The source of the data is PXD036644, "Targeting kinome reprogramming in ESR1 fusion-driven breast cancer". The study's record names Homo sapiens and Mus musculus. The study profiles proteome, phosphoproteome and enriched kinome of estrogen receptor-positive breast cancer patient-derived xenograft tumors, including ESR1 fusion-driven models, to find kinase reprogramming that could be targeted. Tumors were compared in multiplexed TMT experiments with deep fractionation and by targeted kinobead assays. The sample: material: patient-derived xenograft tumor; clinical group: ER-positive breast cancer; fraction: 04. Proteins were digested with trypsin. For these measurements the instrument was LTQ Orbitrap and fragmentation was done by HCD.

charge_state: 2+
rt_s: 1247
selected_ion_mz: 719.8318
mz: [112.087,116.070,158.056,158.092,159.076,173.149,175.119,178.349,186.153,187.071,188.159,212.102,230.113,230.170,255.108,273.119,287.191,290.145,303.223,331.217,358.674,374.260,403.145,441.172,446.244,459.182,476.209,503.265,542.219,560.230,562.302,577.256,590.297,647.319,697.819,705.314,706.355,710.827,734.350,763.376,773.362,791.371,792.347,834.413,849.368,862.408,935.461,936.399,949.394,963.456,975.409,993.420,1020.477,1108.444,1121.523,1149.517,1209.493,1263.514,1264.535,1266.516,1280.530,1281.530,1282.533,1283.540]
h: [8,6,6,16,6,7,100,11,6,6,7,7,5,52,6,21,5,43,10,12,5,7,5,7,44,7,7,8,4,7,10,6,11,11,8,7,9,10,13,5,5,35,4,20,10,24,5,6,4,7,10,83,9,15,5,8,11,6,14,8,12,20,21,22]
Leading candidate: [+229.1629]-TN[+0.9840]GSGSGATGEDR, 99%
Modifications: a TMT 6/10/11-plex tag on the N-terminus and deamidation on N2
Bonds covered: 12 of 12
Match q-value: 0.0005
Protein: F-box only protein 38 (FBXO38, Q6PIJ6)
Protein positions: 834-846
Order not fixed by the main ion series: none
Peak assignments: [(175.119, "y_1 +R"), (290.145, "y_2 +D"), (476.209, "y_4 +GE"), (577.256, "y_5 +T"), (705.314, "y_7 +GA"), (792.347, "y_8 +S"), (849.368, "y_9 +G"), (936.399, "y_10 +S"), (993.420, "y_11 +G"), (1108.444, "y_12 +N[+0.9840]"), (331.217, "b_1 +[+229.1629]-T"), (446.244, "b_2 +N[+0.9840]"), (503.265, "b_3 +G"), (590.297, "b_4 +S"), (647.319, "b_5 +G"), (734.350, "b_6 +S"), (791.371, "b_7 +G"), (862.408, "b_8 +A"), (963.456, "b_9 +T"), (1020.477, "b_10 +G"), (1149.517, "b_11 +E"), (1264.535, "b_12 +D"), (158.092, "y_1-NH3"), (273.119, "y_2-NH3"), (459.182, "y_4-NH3"), (560.230, "y_5-NH3"), (975.409, "y_11-H2O"), (773.362, "b_7-H2O"), (303.223, "a_1"), (562.302, "a_4"), (706.355, "a_6"), (763.376, "a_7"), (834.413, "a_8"), (935.461, "a_9"), (1121.523, "a_11"), (710.827, "precursor-H2O++"), (159.076, "TG internal"), (187.071, "GE internal"), (212.102, "GAT-H2O internal"), (230.113, "GAT internal"), (403.145, "TGED internal"), (112.087, "imm(R-NH3)"), (230.170, "intact tag")]